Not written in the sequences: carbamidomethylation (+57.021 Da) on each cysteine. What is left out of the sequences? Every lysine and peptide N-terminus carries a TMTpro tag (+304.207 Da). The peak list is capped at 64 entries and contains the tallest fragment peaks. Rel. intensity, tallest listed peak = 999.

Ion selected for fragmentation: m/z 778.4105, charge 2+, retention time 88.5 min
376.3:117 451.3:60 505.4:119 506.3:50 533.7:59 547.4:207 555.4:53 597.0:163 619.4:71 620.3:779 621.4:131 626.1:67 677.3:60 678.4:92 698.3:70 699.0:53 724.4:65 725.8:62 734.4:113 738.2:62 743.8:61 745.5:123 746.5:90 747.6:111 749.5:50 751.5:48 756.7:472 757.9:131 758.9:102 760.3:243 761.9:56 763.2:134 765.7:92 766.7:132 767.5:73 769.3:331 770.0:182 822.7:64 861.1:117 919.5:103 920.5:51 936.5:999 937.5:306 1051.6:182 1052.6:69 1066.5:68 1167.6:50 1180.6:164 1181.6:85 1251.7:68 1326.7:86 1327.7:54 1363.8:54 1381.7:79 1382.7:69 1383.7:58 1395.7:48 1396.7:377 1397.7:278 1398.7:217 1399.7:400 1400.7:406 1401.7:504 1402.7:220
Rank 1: AEDGGGQFTTIR [99%]
PTMs: only the fixed ones | Theoretical neutral mass: 1554.7963 Da | Mass error: +6.5 ppm | Backbone bonds with an ion: 9 of 11 | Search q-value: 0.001 | Protein: Protocadherin Fat 4 (FAT4, Q6V0I7) | Taxon: Homo sapiens | Order not shown by the fragments: G6-Q7, T10-I11
Fragment ions: 936.5 y9, 620.3 b3, 769.3 precursor-H2O²⁺, 937.5 y9+i, 1051.6 y10, 1180.6 y11, 621.4 b3+i, 505.4 b2, 376.3 b1, 734.4 b5, 919.5 b7, 1181.6 y11+i, 1381.7 b11, 619.4 y5-H2O, 1052.6 y10+i, 1382.7 b11+i, 1251.7 b10-NH3, 1066.5 b8, 677.3 b4, 1363.8 b11-H2O, 920.5 b7+i, 1167.6 b9, 506.3 b2+i

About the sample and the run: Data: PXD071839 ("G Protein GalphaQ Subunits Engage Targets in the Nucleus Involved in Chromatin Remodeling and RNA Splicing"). Organism: Homo sapiens. Enzymatic digestion was performed using trypsin. Peptides were fragmented with CID and the spectra were recorded on Orbitrap Fusion. Expect fragment mass errors of up to 0.5 m/z.